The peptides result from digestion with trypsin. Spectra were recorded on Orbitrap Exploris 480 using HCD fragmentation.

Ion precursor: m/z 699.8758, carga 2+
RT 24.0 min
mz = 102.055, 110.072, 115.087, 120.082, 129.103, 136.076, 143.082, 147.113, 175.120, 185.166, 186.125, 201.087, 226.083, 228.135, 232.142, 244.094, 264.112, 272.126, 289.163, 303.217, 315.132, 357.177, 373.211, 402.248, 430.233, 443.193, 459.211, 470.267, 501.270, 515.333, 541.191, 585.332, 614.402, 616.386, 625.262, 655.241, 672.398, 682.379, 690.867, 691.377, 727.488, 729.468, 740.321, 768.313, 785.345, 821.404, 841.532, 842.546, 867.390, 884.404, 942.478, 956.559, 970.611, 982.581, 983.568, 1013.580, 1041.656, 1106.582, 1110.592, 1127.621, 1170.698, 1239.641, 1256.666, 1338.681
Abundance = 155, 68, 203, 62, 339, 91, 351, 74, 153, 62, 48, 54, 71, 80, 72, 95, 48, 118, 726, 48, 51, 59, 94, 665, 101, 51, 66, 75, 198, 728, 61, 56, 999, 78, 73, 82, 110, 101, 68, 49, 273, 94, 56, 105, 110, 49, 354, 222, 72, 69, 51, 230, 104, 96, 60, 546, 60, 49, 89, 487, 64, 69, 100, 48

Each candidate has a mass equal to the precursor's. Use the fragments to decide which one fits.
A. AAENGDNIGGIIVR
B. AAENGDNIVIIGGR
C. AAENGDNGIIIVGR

Choose B, AAENGDNIVIIGGR. Matching b and y ions: 12 for A, 17 for B and 11 for C.

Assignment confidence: almost certain
Marked peaks: 102.055 E immonium; 115.087 a2; 143.082 b2; 175.120 y1; 201.087 int AE; 226.083 int EN-18; 228.135 int NI; 232.142 y2; 244.094 int EN; 272.126 b3; 289.163 y3; 315.132 int AEN; 402.248 y4; 443.193 b5; 470.267 y9-17^2+; 515.333 y5; 541.191 b6-17; 614.402 y6; 655.241 b7-17; 690.867 parent-18^2+; 727.488 y7; 768.313 b8-17; 785.345 b8; 841.532 y8; 867.390 b9-17; 956.559 y9; 1013.580 y10; 1110.592 b11; 1127.621 y11; 1239.641 y12-17; 1256.666 y12